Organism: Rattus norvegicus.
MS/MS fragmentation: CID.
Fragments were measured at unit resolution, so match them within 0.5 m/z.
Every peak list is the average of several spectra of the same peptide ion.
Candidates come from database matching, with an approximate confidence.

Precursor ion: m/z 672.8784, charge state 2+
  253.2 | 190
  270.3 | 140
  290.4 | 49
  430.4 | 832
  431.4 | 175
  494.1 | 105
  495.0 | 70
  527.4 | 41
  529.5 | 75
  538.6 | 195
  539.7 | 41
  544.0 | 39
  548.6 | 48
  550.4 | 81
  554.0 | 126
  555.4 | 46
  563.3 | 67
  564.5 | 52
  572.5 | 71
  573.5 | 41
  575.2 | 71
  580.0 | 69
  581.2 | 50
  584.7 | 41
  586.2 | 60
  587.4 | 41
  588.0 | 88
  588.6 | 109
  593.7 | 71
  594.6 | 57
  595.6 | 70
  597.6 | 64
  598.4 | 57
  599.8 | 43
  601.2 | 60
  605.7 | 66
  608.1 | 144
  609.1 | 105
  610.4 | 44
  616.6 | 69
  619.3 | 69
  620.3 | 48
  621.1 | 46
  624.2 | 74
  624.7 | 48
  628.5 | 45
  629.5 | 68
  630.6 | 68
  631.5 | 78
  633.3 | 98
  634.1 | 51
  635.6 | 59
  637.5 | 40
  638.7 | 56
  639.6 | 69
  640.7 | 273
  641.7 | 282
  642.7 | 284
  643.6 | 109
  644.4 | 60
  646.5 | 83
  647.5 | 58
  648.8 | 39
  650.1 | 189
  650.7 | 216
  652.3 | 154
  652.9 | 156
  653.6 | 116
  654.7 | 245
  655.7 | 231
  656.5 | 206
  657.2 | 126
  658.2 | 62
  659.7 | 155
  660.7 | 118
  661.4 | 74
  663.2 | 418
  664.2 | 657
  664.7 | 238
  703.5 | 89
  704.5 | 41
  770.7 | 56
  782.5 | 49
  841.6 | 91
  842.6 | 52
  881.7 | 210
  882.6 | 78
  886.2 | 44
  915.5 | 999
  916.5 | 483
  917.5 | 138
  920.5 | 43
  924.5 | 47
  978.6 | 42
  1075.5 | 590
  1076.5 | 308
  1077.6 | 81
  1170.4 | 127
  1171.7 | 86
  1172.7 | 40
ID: LRPHAQPDALAR
Certainty: 0.99
Alternative assignments: -
PTMs: none
Monoisotopic mass: 1343.7422 Da
Share of listed intensity explained: 40%
Bond coverage: 7 of 11
Fragment annotation:
y4+ 430.4
y8+ 841.6
y9+ 978.6
y10+ 1075.5
y10++ 538.6
b2+ 270.3
b6+ 703.5
b8+ 915.5
b9++ 494.1
b10++ 550.4
y5-H2O+ 527.4
b2-NH3+ 253.2
b7-H2O+ 782.5
precursor-H2O++ 664.2
y4+ iso1 431.4
b6+ iso1 704.5
y8+ iso1 842.6
b8+ iso1 916.5
y10+ iso1 1076.5